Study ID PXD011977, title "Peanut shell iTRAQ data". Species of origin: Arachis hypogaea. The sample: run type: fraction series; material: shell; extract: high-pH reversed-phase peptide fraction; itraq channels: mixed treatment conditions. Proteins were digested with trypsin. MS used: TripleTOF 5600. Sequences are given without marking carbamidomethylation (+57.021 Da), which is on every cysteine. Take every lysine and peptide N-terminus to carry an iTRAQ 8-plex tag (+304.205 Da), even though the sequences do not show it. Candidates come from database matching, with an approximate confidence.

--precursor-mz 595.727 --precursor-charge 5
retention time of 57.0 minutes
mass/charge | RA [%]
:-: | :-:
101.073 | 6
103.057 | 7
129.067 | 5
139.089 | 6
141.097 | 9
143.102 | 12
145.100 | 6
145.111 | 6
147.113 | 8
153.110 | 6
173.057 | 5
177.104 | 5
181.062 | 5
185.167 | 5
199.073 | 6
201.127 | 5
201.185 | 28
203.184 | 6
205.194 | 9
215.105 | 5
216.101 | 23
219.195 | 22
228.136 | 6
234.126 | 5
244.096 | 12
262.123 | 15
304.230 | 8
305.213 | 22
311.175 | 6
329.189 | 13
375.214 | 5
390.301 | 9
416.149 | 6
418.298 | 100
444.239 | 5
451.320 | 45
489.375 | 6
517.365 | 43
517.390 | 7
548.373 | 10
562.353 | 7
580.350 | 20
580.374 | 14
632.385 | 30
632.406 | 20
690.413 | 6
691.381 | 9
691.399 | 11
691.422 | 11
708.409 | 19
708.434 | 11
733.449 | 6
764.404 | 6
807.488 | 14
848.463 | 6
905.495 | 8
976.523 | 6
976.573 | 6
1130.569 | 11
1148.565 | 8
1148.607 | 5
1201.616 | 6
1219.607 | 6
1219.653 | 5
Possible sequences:
1) LVDTN[Deamidated]GAGDAFVGGFLSQLVQEK	0.98
Modifications: deamidation on N5 | Elemental formula: C119[13C]14H212N32[15N]2O42 | Theoretical neutral mass: 2973.5909 Da | Explained intensity: 52% | Residues whose order the peaks leave open: G8-D9, F11-L19
Interpreted peaks: GA internal 129.07, N[Deamidated]G internal 173.06, cleaved tag 305.21, a1 390.30, b1 418.30, y1 451.32, a2 489.38, b2 517.37, y2-H2O 562.35, y2 580.35, b3 632.39, y3-H2O 690.41, y3-NH3 691.40, y3 708.41, b4 733.45, y4 807.49, b5 848.46, b6 905.50, b7 976.52, b9-H2O 1130.57, b9 1148.57, b10-H2O 1201.62, b10 1219.61